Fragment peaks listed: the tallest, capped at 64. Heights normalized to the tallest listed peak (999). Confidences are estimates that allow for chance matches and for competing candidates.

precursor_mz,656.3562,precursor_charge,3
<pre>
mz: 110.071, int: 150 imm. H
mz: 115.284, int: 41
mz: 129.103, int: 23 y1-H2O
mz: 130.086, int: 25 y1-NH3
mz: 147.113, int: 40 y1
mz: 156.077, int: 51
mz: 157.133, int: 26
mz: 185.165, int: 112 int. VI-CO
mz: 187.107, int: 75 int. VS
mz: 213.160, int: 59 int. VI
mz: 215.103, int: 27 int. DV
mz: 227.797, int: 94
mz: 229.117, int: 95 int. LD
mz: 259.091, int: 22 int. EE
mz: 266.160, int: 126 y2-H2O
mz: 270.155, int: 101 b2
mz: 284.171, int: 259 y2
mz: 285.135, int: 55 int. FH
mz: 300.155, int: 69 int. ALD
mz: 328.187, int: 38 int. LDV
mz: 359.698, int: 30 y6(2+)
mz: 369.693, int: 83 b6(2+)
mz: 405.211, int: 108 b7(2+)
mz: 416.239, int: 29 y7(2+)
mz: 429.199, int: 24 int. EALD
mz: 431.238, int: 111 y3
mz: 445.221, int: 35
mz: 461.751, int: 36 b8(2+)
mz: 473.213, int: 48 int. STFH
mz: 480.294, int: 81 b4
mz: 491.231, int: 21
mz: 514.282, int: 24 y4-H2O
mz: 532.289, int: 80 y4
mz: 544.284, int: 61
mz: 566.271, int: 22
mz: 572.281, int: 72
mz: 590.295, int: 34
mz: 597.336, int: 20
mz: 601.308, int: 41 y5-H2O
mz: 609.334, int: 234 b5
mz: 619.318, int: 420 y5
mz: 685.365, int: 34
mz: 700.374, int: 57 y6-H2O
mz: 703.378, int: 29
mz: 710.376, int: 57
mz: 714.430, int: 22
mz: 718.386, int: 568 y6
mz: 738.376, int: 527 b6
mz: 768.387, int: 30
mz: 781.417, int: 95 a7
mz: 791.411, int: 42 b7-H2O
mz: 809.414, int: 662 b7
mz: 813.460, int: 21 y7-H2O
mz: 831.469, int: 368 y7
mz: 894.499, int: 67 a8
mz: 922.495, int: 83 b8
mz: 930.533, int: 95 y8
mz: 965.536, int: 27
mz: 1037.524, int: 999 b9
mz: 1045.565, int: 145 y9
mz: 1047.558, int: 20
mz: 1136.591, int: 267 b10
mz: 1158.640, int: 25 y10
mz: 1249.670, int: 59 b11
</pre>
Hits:
* [Acetyl]-ARPLEEALDVIVSTFHK - 99%
Modifications: acetylation on the N-terminus
Chemical formula: C89H143N23O27
Calculated monoisotopic mass: 1966.0524 Da
Mass error: -2.8 ppm
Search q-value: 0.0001
From protein: Protein S100-A4 (S100a4, P07091)
Residues: 2-18
Measured neutral mass: 1966.047 Da
Order not shown by the fragments: A1-R2, P3-L4

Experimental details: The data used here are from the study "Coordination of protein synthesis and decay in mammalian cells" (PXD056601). The sample comes from Mus musculus. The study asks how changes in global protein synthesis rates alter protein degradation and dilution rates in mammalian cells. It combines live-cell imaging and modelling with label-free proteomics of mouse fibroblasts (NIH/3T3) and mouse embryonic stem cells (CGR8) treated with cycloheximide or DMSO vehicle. Proteolytic enzyme: trypsin. Fragmentation was carried out by HCD, with Orbitrap Exploris 480 as the instrument.